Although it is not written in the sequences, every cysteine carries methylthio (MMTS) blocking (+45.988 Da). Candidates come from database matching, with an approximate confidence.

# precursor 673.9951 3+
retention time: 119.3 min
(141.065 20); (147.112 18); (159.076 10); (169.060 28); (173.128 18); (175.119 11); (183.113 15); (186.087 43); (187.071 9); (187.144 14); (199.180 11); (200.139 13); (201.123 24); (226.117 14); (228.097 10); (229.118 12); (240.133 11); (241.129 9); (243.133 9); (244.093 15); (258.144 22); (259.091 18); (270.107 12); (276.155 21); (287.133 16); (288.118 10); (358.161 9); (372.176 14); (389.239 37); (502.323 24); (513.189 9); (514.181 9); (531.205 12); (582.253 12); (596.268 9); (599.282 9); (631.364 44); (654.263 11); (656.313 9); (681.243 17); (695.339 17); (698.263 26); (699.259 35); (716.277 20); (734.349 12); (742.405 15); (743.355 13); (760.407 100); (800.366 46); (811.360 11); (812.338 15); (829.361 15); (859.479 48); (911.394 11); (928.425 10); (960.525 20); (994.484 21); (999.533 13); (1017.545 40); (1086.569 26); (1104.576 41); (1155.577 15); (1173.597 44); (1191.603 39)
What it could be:
- ANTGEENISSGTVEEILEK, probability 0.99
Modified residues: none; Theoretical neutral mass: 2018.9644 Da; Error: -0.5 ppm; Bonds covered: 14 of 18; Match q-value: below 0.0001; Organism: Saccharomyces cerevisiae; Order not shown by the fragments: A1-N2, G4-N7
Fragment assignments:
m/z 147.11: y1
m/z 276.16: y2
m/z 389.24: y3
m/z 502.32: y4
m/z 631.36: y5
m/z 760.41: y6
m/z 859.48: y7
m/z 960.53: y8
m/z 1017.55: y9
m/z 1104.58: y10
m/z 1191.60: y11
m/z 186.09: b2
m/z 287.13: b3
m/z 716.28: b7
m/z 829.36: b8
m/z 258.14: y2-18
m/z 999.53: y9-18
m/z 1086.57: y10-18
m/z 1173.60: y11-18
m/z 169.06: b2-17
m/z 270.11: b3-17
m/z 699.26: b7-17
m/z 811.36: b8-18
m/z 812.34: b8-17
m/z 141.07: internal-TG-18
m/z 159.08: internal-TG
m/z 173.13: internal-IS-28
m/z 183.11: internal-IS-18
m/z 187.07: internal-GE
m/z 201.12: internal-IS
m/z 229.12: internal-VE
m/z 243.13: internal-EI
m/z 244.09: internal-EN
m/z 259.09: internal-EE
m/z 288.12: internal-TGE
m/z 358.16: internal-VEE
m/z 372.18: internal-EEI
Probably mixed in: IPCHVVLADPQGSGFYNR, 3+, precursor 673.66. Ions: y1 175.12, b5 596.27, y5 656.31, b6 695.34, y7 800.37, y8 928.43, b9 994.48

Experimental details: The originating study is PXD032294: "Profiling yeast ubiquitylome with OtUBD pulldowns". The biological source of the sample is Saccharomyces cerevisiae. Conditions of this sample: material: whole cell lysate, affinity pulldown eluate; medium: YPD; time: mid-exponential phase. Digestion of the proteins employed trypsin. Acquired on Q Exactive.